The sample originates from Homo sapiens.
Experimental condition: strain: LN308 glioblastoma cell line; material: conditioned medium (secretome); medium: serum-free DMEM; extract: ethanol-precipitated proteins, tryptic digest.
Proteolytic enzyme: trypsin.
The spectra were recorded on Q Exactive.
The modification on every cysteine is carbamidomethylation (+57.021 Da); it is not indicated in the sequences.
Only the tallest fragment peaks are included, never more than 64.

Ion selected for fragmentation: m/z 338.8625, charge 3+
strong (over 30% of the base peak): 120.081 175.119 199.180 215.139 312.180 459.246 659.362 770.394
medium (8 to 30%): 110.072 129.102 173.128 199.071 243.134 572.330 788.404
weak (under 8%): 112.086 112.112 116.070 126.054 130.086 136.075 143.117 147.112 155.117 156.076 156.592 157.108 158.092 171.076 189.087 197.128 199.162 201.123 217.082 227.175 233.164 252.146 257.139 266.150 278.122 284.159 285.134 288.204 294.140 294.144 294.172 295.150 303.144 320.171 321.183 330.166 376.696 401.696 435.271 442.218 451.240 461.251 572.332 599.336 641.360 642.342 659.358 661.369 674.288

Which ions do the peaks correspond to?
- H immonium, 110.072
- R-NH3 immonium, 112.086
- F immonium, 120.081
- y2 2+, 156.592
- y1-H2O, 157.108
- y1-NH3, 158.092
- internal-SI-CO, 173.128
- y1, 175.119
- internal-ES-CO, 189.087
- internal-ES-H2O, 199.071
- a2, 199.180
- internal-SI, 201.123
- internal-LE-CO, 215.139
- internal-ES, 217.082
- b2, 227.175
- internal-LE, 243.134
- internal-FH-CO, 257.139
- internal-FH, 285.134
- y2-NH3, 295.150
- y2, 312.180
- y5-H2O 2+, 321.183
- internal-LES, 330.166
- y3-NH3, 442.218
- y3, 459.246
- y4, 572.330
- y5, 659.362
- y6-H2O, 770.394
- y6, 788.404

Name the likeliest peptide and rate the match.
1. LLESIFHR [secure, 99%]